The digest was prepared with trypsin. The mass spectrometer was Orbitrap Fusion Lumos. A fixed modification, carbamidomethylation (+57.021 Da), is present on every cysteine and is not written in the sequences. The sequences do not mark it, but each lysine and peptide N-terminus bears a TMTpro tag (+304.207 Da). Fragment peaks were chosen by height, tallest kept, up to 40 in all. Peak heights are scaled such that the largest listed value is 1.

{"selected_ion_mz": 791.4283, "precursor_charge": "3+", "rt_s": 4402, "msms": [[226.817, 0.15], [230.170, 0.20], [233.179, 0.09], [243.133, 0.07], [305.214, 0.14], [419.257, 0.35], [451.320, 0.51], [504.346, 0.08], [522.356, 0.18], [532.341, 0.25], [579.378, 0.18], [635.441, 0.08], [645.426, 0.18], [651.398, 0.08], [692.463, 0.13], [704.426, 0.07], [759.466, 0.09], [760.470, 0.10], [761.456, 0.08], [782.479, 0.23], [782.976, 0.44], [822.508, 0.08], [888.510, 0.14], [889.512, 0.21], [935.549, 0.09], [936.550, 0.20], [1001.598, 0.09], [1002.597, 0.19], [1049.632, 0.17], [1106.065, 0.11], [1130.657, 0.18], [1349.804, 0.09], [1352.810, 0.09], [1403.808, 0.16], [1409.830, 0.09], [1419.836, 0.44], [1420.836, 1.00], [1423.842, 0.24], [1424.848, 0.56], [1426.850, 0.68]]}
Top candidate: GTNAIVFSYGEVNATAK plus a sodium ion in place of a proton (+21.982 Da), site not determined
ID confidence: 0.40
Not ruled out: FSHTESDGPLFSQLAK [0.15]
More than one sequence is compatible with the scan.
Peak identities for the leading candidate: 451.320 y_1 | 522.356 y_2 | 761.456 b_5 | 504.346 y_2-H2O | 305.214 intact tag